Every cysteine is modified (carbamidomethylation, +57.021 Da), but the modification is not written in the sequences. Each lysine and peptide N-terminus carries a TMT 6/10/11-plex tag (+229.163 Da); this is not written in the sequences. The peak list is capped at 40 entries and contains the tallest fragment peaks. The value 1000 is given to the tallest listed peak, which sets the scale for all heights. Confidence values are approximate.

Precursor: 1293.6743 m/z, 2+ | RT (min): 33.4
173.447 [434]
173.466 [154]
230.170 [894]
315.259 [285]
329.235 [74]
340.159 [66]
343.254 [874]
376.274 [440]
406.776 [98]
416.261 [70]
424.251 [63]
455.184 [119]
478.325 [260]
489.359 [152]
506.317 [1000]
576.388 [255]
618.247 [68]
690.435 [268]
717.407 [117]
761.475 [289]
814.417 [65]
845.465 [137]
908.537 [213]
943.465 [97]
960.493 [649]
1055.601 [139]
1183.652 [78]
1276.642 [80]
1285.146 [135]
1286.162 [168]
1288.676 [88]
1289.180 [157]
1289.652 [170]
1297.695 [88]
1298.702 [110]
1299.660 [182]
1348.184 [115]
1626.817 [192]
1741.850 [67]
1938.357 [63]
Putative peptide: LYPNQDPTMNQFFANSLK [very strong, 99%]
Mods: only the fixed ones
Molecular formula: C112[13C]8H182N26[15N]2O33S
Monoisotopic mass: 2585.3354 Da
Share of listed intensity explained: 79%
Bonds covered: 14 of 17
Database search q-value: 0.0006
Precursor neutral mass: 2585.334 Da
Peak labels:
173.447 [434] "unknown"
173.466 [154] "unknown"
230.170 [894] "intact tag"
315.259 [285] "a1"
329.235 [74] "unknown"
340.159 [66] "internal-PNQ"
343.254 [874] "b1"
376.274 [440] "y1"
406.776 [98] "unknown"
416.261 [70] "unknown"
424.251 [63] "unknown"
455.184 [119] "internal-PNQD"
478.325 [260] "a2"
489.359 [152] "y2"
506.317 [1000] "b2"
576.388 [255] "y3"
618.247 [68] "unknown"
690.435 [268] "y4"
717.407 [117] "b4"
761.475 [289] "y5"
814.417 [65] "unknown"
845.465 [137] "b5"
908.537 [213] "y6"
943.465 [97] "b6-NH3"
960.493 [649] "b6"
1055.601 [139] "y7"
1183.652 [78] "y8"
1276.642 [80] "unknown"
1285.146 [135] "prec-NH3 2+"
1286.162 [168] "unknown"
1288.676 [88] "unknown"
1289.180 [157] "unknown"
1289.652 [170] "b9"
1297.695 [88] "y9"
1298.702 [110] "y9 13C"
1299.660 [182] "unknown"
1348.184 [115] "unknown"
1626.817 [192] "y12"
1741.850 [67] "y13"
1938.357 [63] "unknown"

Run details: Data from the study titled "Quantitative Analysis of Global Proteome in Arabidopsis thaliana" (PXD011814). Derived from Arabidopsis thaliana. Experimental condition: material: seedling. Proteolysis: trypsin. Note that the data were acquired on Q Exactive with HCD fragmentation.